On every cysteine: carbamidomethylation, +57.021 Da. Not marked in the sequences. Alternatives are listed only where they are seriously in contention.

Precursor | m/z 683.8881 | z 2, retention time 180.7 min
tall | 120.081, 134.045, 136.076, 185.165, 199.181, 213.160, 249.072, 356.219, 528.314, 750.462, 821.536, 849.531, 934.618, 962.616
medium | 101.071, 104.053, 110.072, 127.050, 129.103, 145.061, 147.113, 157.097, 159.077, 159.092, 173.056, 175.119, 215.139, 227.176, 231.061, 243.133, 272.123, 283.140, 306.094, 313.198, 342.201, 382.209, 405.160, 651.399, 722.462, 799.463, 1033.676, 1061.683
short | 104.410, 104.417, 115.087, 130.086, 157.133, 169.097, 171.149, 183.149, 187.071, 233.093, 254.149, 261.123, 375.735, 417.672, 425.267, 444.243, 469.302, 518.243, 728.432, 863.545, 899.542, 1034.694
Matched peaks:
mz,ion
134.05,y1
249.07,y2
306.09,y3
405.16,y4
518.24,y5
157.10,b2
313.20,b3
651.40,b7
750.46,b8
375.74,b8^2+
849.53,b9
425.27,b9^2+
962.62,b10
1061.68,b11
231.06,y2-H2O
129.10,a2
722.46,a8
821.54,a9
934.62,a10
272.12,int VGD
Candidates, best first:
#1 GVRPGLAVVLVGDD	99%
Modified residues: none; Precursor mass error: +0.0 ppm; Share of listed intensity explained: 45%; Bonds covered: 9 of 13; Neutral mass: 1365.762 Da; Specificity: one end was not made by the enzyme; Residues the ladder does not order: G1-V2, P4-A7

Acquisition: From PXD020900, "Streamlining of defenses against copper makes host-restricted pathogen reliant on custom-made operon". Sample: Bordetella bronchiseptica. The sample: material: cells; medium: Stainer-Scholte medium. Peptides were generated by digestion with trypsin. The instrument in this experiment was Q Exactive.